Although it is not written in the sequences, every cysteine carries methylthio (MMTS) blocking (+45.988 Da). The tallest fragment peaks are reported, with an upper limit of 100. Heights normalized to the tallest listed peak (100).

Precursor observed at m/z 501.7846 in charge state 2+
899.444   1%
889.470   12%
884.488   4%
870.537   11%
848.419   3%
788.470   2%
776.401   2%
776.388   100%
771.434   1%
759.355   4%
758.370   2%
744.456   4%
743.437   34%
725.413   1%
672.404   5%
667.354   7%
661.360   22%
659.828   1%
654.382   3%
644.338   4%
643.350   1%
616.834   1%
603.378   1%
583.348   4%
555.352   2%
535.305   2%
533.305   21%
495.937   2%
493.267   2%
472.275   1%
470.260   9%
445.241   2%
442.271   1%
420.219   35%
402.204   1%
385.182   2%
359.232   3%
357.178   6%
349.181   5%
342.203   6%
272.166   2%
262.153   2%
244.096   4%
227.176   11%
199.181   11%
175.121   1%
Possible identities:
  LLDQIASSR	0.99
Modifications: none | Chemical formula: C42H75N13O15 | Precursor mass error: +4.1 ppm | Matched intensity: 75% | Protein: ubiquitinyl hydrolase 1 (Tb08.6H23.260, Q57U46) | Position in protein: 3990-3998 | Precursor neutral mass: 1001.555 Da | Residues the ladder does not order: none
Annotation: y7 = 776.39, y4 = 420.22, y6 = 661.36, y5 = 533.31, y8 = 889.47, b2 = 227.18, a2 = 199.18, b4 = 470.26, b3 = 342.20, int LDQ = 357.18, y3 = 349.18, y7-NH3 = 759.36, b5 = 583.35, int DQ = 244.10, y6-NH3 = 644.34, b6 = 654.38, y8++ = 445.24, int IAS = 272.17, parent-NH3++ = 493.27, y2 = 262.15, y7-H2O = 758.37, a5 = 555.35, y6-H2O = 643.35, y4-H2O = 402.20, y1 = 175.12, a4 = 442.27

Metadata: The sample originates from Trypanosoma brucei. Recorded for this sample: genotype: PIH1D1 RNAi knockdown. Digested with trypsin. Instrument: TripleTOF 5600.